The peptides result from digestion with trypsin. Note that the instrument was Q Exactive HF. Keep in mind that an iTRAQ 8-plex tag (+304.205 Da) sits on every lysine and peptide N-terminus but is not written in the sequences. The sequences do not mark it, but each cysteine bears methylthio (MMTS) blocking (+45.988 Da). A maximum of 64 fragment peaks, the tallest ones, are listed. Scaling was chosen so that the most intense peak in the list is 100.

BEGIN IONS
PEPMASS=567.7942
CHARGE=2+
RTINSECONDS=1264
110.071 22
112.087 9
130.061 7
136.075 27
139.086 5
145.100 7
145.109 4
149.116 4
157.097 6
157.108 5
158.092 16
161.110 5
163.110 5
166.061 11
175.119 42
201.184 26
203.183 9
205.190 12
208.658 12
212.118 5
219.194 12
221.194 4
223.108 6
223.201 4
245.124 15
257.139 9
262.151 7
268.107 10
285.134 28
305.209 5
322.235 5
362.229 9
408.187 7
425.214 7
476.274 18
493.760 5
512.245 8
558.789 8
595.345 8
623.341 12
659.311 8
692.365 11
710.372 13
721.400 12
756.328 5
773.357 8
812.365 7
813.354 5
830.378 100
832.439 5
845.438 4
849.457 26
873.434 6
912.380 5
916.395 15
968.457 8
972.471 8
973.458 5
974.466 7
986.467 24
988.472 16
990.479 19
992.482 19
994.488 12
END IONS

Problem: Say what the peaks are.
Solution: y1 +R (175.119), y2 +S (262.151), y3 +Y (425.214), y4 +S (512.245), y5 +F (659.311), y6 +N (773.357), b1 +G (362.229), b2 +N (476.274), b3 +F (623.341), b4 +S (710.372), b5 +Y (873.434), y1-H2O (157.108), y1-NH3 (158.092), y2-NH3 (245.124), y3-NH3 (408.187), y6-NH3 (756.328), b4-H2O (692.365), a3 (595.345), a5 (845.438), precursor-H2O++ (558.789), Imm-R-NH3 (112.087), Imm-Y (136.075), whole tag (305.209)

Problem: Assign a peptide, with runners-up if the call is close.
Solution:
1. GNFSYSR | 0.99

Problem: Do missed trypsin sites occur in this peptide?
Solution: No, none.

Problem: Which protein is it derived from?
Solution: Uncharacterized protein (CFC21_016397, A0A3B6AV46), residues 188 to 194 (not unique: other genes encoding it, 2).